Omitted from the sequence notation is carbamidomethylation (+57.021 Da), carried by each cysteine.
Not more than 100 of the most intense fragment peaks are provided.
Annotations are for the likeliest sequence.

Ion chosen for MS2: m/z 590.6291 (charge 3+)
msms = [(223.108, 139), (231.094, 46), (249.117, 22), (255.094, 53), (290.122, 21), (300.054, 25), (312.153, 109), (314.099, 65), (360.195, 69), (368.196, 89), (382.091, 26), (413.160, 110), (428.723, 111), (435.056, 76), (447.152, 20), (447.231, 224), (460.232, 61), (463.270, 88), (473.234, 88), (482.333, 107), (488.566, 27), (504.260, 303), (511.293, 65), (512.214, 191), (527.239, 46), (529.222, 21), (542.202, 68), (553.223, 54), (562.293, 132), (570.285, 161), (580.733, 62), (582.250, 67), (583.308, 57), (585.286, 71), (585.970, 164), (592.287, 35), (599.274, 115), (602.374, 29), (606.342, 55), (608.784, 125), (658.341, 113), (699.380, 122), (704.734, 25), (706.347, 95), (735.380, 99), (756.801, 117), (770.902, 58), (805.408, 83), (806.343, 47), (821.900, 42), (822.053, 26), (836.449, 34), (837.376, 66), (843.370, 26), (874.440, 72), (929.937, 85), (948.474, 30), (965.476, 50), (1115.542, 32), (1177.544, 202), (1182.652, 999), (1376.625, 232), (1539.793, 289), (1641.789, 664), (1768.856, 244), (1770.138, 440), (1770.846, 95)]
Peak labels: 606.342 [y5], 735.380 [y6 +E], 368.196 [y6 2+], 836.449 [y7 +T], 965.476 [y8 +E], 706.347 [y12 2+], 1641.789 [y14 +TE], 658.341 [b6], 805.408 [b7 +F], 460.232 [y4-H2O], 527.239 [b5-H2O]
Proposed sequence: KTEGELFETEKETTK
Match probability: 0.99
Alternative assignments: none found
Mods: none
Formula: C76H124N18O30
Calculated mass: 1768.8731 Da
Cleavages seen: 7 of 14
Residues the ladder does not order: T2-E3, G4-L6, K11-K15

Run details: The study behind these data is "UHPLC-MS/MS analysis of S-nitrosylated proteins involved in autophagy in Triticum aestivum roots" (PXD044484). The sample analysed here came from Triticum aestivum. Water-soluble root proteins separated by SDS-PAGE; immunoreactive bands excised, reduced (DTT), alkylated, in-gel trypsin digested, RP-SPE cleaned; nanoElute C18 40 cm nano-LC on timsTOF Pro, positive mode data-dependent MS/MS. Recorded for this sample: strain: Kazanskaya Yubileinaya; material: root tips; extract: water-soluble proteins, in-gel trypsin digest of excised gel band. Protease for the digest: trypsin. Instrument: timsTOF Pro 2.